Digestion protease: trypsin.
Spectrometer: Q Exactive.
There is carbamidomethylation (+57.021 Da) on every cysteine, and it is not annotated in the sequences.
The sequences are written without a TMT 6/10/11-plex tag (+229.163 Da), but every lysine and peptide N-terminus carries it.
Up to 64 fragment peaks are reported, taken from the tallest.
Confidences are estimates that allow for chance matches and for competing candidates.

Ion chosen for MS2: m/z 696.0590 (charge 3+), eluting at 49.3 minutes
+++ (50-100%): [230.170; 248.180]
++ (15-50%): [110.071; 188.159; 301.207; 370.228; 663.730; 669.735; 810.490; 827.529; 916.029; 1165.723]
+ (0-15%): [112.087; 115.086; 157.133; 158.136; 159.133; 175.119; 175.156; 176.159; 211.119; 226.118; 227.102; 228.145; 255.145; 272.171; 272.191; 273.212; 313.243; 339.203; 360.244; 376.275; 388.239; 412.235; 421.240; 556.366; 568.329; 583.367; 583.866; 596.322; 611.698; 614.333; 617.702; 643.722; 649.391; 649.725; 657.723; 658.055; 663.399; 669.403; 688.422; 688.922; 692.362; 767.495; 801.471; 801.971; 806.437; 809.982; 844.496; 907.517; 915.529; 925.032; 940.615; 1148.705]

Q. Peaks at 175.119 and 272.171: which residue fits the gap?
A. A gap of 97.052 fits proline (P), residue mass 97.053.

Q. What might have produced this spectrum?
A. AS(+79.97)PEARPQIPTKPR
Conf.: 99%
Other candidates: none

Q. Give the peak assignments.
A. y1 175.119 | y2 272.171 | y5 827.529 | y6 940.615 | y8 1165.723 | y8^2 583.367 | y12^2 809.982 | b1 301.207 | y2-NH3 255.145 | y8-NH3 1148.705 | y10-NH3^2 688.422 | y12-NH3^2 801.471 | y13-H3PO4^2 844.496 | b2-H3PO4 370.228 | b4-H3PO4 596.322 | b6-H3PO4^2 412.235 | a1 273.212 | prec-H3PO4^3 663.399 | internal PQI 339.203 | internal PTK 556.366 | imm R-NH3 112.087 | cleaved tag 230.170 | y8^2 isotope 583.866 | y10-NH3^2 isotope 688.922 | y12-NH3^2 isotope 801.971 | y12^2 isotope 810.490

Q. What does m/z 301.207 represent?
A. That's b1 at m/z 301.207, in other words the first residue (A), charge 1+.

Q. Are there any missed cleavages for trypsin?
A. It has none.

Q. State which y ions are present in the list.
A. y1, y2, y5, y6, y8 and y12.

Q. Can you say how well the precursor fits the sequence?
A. The computed m/z is 696.0573; the error is therefore +2.4 ppm.